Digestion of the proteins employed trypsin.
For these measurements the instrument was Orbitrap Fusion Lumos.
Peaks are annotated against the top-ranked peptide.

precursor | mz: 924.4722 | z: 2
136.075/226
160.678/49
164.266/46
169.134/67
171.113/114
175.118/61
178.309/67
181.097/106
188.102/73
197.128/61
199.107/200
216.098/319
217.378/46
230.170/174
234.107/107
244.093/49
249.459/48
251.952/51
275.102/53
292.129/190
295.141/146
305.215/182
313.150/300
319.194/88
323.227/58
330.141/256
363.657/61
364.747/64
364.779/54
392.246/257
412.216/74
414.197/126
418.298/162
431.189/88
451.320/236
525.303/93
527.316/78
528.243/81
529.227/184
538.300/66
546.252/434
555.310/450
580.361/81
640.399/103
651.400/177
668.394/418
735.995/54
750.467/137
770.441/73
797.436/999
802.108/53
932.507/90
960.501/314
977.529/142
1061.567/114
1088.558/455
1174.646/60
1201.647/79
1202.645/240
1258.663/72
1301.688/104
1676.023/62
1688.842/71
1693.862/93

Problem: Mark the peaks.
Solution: 234.107 = y2 +TN | 546.252 = y5 +PTN | 392.246 = b1 +[+304.2071]-S | 555.310 = b2 +Y | 668.394 = b3 +I | 797.436 = b4 +E | 960.501 = b5 +Y | 1088.558 = b6 +Q | 1201.647 = b7 +L | 216.098 = y2-H2O | 330.141 = y3-H2O | 431.189 = y4-H2O | 528.243 = y5-H2O | 529.227 = y5-NH3 | 527.316 = a2 | 640.399 = a3 | 932.507 = a5 | 171.113 = internal TP-CO | 181.097 = internal TP-H2O | 199.107 = internal TP | 292.129 = internal YQ | 295.141 = internal PTN-H2O | 313.150 = internal PTN | 414.197 = internal TPTN | 136.075 = immonium Y | 305.215 = intact tag

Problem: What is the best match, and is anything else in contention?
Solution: [+304.2071]-SYIEYQLTPTNTN
Confidence: 0.99
Not ruled out: none

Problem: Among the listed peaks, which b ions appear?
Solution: b1, b2, b3, b4, b5, b6 and b7.

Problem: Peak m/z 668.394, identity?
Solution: m/z 668.394 is labelled b3, which refers to the first 3 residues (SYI), charge 1+.